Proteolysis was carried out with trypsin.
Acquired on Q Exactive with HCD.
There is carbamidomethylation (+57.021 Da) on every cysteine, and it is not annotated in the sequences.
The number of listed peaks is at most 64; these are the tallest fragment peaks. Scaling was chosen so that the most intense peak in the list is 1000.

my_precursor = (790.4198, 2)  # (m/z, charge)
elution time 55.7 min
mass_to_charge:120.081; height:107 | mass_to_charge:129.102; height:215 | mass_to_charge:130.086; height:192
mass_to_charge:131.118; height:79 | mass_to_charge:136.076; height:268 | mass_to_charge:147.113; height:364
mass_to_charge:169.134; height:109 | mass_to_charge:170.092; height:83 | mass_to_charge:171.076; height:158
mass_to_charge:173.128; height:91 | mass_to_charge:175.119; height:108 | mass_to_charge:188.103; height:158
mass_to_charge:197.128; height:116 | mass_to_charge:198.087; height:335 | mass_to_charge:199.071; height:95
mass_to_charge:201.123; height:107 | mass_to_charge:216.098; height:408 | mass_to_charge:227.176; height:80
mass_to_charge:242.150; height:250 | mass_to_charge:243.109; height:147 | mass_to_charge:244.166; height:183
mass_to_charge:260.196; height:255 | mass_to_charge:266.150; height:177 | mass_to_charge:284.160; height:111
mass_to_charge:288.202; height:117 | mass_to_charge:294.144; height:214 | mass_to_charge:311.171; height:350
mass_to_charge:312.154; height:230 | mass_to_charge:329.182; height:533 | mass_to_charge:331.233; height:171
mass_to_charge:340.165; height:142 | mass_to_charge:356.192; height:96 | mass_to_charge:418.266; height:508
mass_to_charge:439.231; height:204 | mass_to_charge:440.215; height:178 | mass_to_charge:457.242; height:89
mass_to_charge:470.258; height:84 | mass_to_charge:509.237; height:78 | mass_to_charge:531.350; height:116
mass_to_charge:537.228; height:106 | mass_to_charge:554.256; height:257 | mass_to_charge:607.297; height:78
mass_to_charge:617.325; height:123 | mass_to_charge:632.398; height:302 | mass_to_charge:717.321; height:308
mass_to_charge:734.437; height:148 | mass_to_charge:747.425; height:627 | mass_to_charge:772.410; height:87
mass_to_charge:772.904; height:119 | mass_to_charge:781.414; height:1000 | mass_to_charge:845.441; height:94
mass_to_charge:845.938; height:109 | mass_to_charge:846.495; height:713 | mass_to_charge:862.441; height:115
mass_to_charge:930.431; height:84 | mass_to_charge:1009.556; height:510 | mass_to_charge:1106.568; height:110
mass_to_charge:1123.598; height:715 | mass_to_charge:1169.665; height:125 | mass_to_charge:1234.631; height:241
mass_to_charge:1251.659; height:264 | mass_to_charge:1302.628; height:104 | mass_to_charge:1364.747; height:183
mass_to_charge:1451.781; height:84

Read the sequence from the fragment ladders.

Charge 2+ and m/z 790.4198 put the neutral mass of the precursor at 1578.825 Da.

Starting from water plus a proton (19.018), the y series reads from the C-terminus:
y1 147.113: +128.095 = K
y2 260.196: +113.083 = L/I
y3 331.233: +71.037 = A
y4 418.266: +87.033 = S
y5 531.350: +113.084 = L/I
y6 632.398: +101.048 = T
y7 747.425: +115.027 = D
y8 846.495: +99.070 = V
y9 1009.556: +163.061 = Y
y10 1123.598: +114.042 = N
y11 1251.659: +128.061 = Q
y12 1364.747: +113.088 = L/I
y13 1451.781: +87.034 = S
Whole peptide (MH+) minus the last y ion: 128.05 = Q

Reading from the N-terminal end, the b series starts at a proton (1.007):
b2 216.098: +215.091 = possibly N + T, or Q + S
b3 329.182: +113.084 = L/I
b4 457.242: +128.060 = Q

The peptide QSLQNYVDTISAIK is the match, with a theoretical mass of 1578.825 Da. Note that the steps do not separate L from I.

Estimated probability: 99%
Fragment assignments: 781.414: precursor-H2O++, 1123.598: y10, 846.495: y8, 747.425: y7, 329.182: b3, 1009.556: y9, 418.266: y4, 216.098: b2, 147.113: y1, 311.171: b3-H2O, 198.087: b2-H2O, 717.321: b6-NH3, 632.398: y6, 136.076: immonium Y, 1251.659: y11, 554.256: b5-NH3, 260.196: y2, 242.150: LQ internal, 1234.631: y11-NH3, 312.154: b3-NH3, 129.102: y1-H2O, 439.231: b4-H2O, 130.086: y1-NH3, 1364.747: y12, 440.215: b4-NH3, 331.233: y3, 188.103: a2, 243.109: QN internal, 617.325: y11-H2O++, 531.350: y5, 1106.568: y10-NH3, 201.123: SL internal, 1302.628: b12-H2O, 356.192: LQN internal, 199.071: b2-NH3, 173.128: SL-CO internal, 457.242: b4, 930.431: b8-H2O, 1451.781: y13